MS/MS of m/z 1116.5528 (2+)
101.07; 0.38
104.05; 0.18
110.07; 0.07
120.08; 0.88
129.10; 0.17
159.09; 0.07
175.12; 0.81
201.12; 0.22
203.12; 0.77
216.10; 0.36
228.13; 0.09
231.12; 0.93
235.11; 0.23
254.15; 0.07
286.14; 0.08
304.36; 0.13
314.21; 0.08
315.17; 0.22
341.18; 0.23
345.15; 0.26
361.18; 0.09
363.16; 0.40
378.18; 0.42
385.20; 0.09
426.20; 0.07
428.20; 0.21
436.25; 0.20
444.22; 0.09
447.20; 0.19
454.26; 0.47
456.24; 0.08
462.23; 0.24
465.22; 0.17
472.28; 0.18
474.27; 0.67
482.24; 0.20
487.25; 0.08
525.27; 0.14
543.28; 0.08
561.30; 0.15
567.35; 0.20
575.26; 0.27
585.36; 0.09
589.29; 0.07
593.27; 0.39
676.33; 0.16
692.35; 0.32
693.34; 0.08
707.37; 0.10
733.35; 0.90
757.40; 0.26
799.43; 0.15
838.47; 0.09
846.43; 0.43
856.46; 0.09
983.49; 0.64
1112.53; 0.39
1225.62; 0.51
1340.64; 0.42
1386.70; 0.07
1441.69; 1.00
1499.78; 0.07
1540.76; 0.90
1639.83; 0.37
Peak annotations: 175.12 y1 +R; 361.18 y3 +AD; 474.27 y4 +L; 589.29 y5 +D; 676.33 y6 +S; 733.35 y7 +G; 846.43 y8 +L; 983.49 y9 +H; 1112.53 y10 +E; 1225.62 y11 +L; 1340.64 y12 +D; 1441.69 y13 +T; 1540.76 y14 +V; 1639.83 y15 +V; 231.12 b2 +MV; 378.18 b3 +F; 465.22 b4 +S; 593.27 b5 +Q; 692.35 b6 +V; 1499.78 b13; 447.20 b4-H2O; 575.26 b5-H2O; 203.12 a2; 201.12 internal-VT; 216.10 internal-SQ; 228.13 internal-QV; 235.11 internal-FS; 315.17 internal-SQV; 345.15 internal-FSQ-H2O; 363.16 internal-FSQ; 462.23 internal-VFSQ; 101.07 imm. Q; 104.05 imm. M; 110.07 imm. H; 120.08 imm. F
Candidates: {"MVFSQVVTDLEHLGSDLADR": "99%"}
Modifications: none; Error: +0.8 ppm; Explained intensity: 78%; Source protein: VWFA domain-containing protein (PCOR1329_LOCUS14243, A0ABN9QX01); Order taken from the database: M1-V2, A18-D19

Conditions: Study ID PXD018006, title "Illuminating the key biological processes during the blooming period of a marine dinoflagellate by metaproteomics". This sample is of Prorocentrum donghaiense origin. Experimental condition: material: cells (field phytoplankton); setting: coastal sea, dinoflagellate bloom area; extract: tryptic peptides, high-pH reversed-phase fraction. The protein sample was treated with trypsin for digestion. Fragmentation: HCD; instrument: Q Exactive HF.